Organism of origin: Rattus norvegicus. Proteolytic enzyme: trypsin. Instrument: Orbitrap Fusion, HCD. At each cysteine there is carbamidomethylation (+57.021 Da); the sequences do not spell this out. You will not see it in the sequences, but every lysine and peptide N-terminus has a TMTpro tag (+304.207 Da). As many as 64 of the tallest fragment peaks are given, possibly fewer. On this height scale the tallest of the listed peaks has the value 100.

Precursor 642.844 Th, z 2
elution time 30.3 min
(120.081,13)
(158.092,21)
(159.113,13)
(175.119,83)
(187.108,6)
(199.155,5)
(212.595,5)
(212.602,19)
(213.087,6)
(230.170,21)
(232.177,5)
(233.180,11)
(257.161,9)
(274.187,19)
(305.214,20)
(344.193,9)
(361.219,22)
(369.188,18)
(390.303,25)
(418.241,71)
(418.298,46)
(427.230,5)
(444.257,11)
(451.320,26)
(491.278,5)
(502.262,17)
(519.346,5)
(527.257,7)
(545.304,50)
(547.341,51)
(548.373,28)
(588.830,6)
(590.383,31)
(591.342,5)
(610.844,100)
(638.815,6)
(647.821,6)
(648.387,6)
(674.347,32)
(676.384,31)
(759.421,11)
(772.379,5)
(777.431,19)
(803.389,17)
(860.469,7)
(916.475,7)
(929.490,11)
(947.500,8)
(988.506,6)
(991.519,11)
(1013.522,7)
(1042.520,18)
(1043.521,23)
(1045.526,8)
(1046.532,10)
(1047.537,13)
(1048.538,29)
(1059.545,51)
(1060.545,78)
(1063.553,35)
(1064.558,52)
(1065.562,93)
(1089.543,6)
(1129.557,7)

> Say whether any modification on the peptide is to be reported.
Yes, this peptide carries oxidation on M5.

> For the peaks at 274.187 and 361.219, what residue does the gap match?
Subtraction gives 87.032, which matches the residue mass of serine (S) (87.032).

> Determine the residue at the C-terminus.
It is arginine (R).

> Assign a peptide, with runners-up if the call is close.
IEETM(ox)SVR
Estimated probability: 99%

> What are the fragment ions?
158.09,y1-NH3
175.12,y1
257.16,y2-NH3
274.19,y2
305.21,cleaved tag
344.19,y3-NH3
361.22,y3
390.30,a1
418.30,b1
444.26,y4-CH4SO
519.35,a2
545.30,y5-CH4SO
547.34,b2
610.84,parent-CH4SO²⁺
648.39,a3
674.35,y6-CH4SO
676.38,b3
759.42,b4-H2O
777.43,b4
803.39,y7-CH4SO
860.47,b5-CH4SO
947.50,b6-CH4SO

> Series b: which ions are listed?
b1, b2, b3 and b4.

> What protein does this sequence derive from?
Ankyrin 2 (Ank2, F1M5N3), residues 1940 to 1947; the same sequence is also encoded elsewhere (other genes: 1).

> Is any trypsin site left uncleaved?
Missed cleavages: none.

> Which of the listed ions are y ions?
y1, y2 and y3.